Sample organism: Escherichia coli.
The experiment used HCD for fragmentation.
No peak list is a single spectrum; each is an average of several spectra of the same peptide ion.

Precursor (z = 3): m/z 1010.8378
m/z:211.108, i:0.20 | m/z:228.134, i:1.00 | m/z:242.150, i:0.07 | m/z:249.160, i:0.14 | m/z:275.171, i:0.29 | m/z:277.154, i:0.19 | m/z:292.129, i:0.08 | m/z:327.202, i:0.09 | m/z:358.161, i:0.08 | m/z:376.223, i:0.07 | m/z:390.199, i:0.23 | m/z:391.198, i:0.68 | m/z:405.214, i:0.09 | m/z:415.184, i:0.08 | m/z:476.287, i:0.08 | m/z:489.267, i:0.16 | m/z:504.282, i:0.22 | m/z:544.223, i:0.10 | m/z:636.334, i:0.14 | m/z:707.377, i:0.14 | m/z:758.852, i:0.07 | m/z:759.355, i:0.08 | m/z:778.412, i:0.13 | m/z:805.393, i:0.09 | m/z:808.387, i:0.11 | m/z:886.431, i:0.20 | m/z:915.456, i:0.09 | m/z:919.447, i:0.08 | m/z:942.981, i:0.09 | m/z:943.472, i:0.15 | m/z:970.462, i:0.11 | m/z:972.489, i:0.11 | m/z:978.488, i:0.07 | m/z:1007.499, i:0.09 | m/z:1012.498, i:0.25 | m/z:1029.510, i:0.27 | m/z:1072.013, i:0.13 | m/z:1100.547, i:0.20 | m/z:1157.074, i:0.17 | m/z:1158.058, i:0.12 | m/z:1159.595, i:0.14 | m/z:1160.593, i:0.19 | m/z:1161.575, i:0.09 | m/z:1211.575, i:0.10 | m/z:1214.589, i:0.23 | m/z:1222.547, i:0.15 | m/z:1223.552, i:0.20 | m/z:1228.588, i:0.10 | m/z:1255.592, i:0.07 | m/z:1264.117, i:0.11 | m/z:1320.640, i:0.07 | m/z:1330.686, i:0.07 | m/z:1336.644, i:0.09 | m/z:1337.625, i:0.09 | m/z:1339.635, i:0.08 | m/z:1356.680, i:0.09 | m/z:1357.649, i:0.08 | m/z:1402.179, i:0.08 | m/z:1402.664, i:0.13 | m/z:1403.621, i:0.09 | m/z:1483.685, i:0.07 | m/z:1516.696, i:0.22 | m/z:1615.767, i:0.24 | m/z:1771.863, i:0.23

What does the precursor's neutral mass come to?
Applying (m/z − 1.00728) × 3 yields 3029.492 Da.

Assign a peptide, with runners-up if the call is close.
VQYLVDGLEEIGVVC(cam)QQAGGHAAFVDAGK - 99%

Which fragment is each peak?
275.171,y3
390.199,y4
489.267,y5
636.334,y6
707.377,y7
778.412,y8
972.489,y10
1029.510,y11
1100.547,y12
1356.680,y14
1516.696,y15
758.852,y15^2
1615.767,y16
808.387,y16^2
1771.863,y18
886.431,y18^2
942.981,y19^2
1007.499,y20^2
1072.013,y21^2
1157.074,y23^2
1214.589,y24^2
1264.117,y25^2
1402.179,y27^2
228.134,b2
391.198,b3
504.282,b4
1211.575,y13-NH3
1339.635,y14-NH3
1255.592,y25-NH3^2
211.108,b2-NH3
476.287,a4
249.160,internal YL-CO
277.154,internal YL
292.129,internal QY
376.223,internal YLV
405.214,internal QYL
415.184,internal DGLE
759.355,y15^2 M+1
943.472,y19^2 M+1
1402.664,y27^2 M+1